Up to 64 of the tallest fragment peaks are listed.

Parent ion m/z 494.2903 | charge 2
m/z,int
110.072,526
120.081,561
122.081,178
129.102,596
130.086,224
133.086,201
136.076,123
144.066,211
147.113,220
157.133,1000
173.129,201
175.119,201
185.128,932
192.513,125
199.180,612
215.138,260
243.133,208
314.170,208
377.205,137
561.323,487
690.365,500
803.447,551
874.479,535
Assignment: LALQ[+0.9840]ALTEK - 0.99
PTMs: deamidation on Q4
Chemical formula: C44H78N10O15
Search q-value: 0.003
Protein: Cytoskeleton-associated protein 4 (CKAP4, Q07065)
Precursor neutral mass: 986.566 Da
Residues the ladder does not order: A5-L6, T7-E8
Peak labels: y1-H2O (129.102) | y1-NH3 (130.086) | y1 (147.113) | a2 (157.133) | b2 (185.128) | internal-LT (215.138) | internal-LQ[+0.9840] (243.133) | internal-ALQ[+0.9840] (314.170) | y3 (377.205) | y5 (561.323) | y6 (690.365) | y7 (803.447) | y8 (874.479)

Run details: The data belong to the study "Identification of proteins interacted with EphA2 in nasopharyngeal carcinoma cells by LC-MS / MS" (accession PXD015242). The origin of the sample is Homo sapiens. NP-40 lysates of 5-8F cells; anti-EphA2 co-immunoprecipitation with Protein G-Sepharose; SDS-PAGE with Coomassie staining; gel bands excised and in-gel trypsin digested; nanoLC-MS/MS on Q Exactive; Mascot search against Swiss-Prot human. The digesting enzyme was trypsin. Run on Q Exactive, fragmented with HCD.